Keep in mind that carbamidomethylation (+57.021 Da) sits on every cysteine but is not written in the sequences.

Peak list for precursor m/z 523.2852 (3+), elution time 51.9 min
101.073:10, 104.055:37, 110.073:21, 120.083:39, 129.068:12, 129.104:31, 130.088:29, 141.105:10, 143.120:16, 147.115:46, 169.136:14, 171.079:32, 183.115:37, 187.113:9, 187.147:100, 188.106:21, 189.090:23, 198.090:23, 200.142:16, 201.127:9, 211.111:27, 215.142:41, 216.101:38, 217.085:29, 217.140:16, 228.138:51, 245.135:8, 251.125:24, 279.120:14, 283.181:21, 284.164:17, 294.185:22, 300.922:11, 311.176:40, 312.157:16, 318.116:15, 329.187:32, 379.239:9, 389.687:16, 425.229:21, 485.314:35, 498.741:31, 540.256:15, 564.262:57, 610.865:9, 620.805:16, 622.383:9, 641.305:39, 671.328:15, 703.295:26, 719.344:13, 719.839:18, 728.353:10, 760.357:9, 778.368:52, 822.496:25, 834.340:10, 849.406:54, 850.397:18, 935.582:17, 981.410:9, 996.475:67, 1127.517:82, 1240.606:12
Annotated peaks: 147.115 y1 +K | 485.314 y4 +PQI | 622.383 y5 +H | 822.496 y7 +SL | 935.582 y8 +L | 610.865 y11²⁺ +ADV | 217.085 b2 +TD | 129.104 y1-H2O | 130.088 y1-NH3 | 189.090 a2 | 101.073 imm Q | 104.055 imm M | 110.073 imm H
Best match: TDMADVLSLHPQIK
Confidence: probable
Modified residues: none | Chemical formula: C68H114N18O22S | Explained intensity: 19% | Bonds covered: 7 of 13 | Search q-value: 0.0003 | Source protein: Phosphotransferase (BTBSAS_100028, A0A1D2KV45) | Residues: 123-136 | Precursor neutral mass: 1566.834 Da
Probable co-eluting peptide: INTIMFAHTDMFK/3 at m/z 523.60, with 228.138 b2 | 294.185 y2 | 329.187 b3 | 425.229 y3 | 540.256 y4 | 641.305 y5 | 778.368 y6 | 849.406 y7 | 996.475 y8 | 1127.517 y9 | 1240.606 y10

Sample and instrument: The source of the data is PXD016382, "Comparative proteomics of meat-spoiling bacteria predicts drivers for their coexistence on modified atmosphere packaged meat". Peptides were generated by digestion with trypsin. Run on Q Exactive HF-X, fragmented with HCD.